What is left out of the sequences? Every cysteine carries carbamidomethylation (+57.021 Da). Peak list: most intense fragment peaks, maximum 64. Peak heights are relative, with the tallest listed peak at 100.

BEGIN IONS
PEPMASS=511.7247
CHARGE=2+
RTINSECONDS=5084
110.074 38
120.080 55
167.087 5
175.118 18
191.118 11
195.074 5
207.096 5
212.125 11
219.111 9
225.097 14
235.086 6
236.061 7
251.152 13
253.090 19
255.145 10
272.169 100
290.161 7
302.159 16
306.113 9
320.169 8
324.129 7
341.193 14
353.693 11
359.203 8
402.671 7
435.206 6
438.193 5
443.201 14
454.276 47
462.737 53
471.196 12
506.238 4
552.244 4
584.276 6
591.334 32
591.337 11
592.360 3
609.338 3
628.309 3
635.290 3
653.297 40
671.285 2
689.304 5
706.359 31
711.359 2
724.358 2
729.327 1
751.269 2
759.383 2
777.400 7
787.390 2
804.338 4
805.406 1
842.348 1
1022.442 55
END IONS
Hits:
1. FADHIS(+79.97)PR, probability 99%
PTMs: phosphorylation on S6
Elemental formula: C42H64N13O15P
Calculated monoisotopic mass: 1021.4382 Da
Intensity explained: 72%
Observed mass: 1021.435 Da
Residues the ladder does not order: none
Interpreted peaks: 120.080 immonium F, 175.118 y1, 191.118 a2, 219.111 b2, 225.097 internal DH-CO, 253.090 internal DH, 255.145 y2-NH3, 272.169 y2, 324.129 internal ADH, 341.193 y3-H3PO4, 402.671 y6 2+, 438.193 y7 2+, 443.201 a4, 454.276 y4-H3PO4, 462.737 parent-H3PO4 2+, 471.196 b4, 552.244 y4, 584.276 b5, 591.337 y5-H3PO4, 653.297 b6-H3PO4, 671.285 y5-H2O, 689.304 y5, 706.359 y6-H3PO4, 751.269 b6, 777.400 y7-H3PO4, 804.338 y6, 1022.442 parent

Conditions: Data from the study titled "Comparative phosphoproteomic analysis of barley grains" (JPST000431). The study asks how abscisic acid signalling through protein phosphorylation changes during after-ripening, when barley seed dormancy is lost. Phosphoproteomes of embryos from barley grains were compared. Conditions of this sample: organism: Hordeum vulgare; material: seed embryo; extract: phosphopeptide enrichment (HAMMOC). Protease used: trypsin. MS instrument: TripleTOF 5600.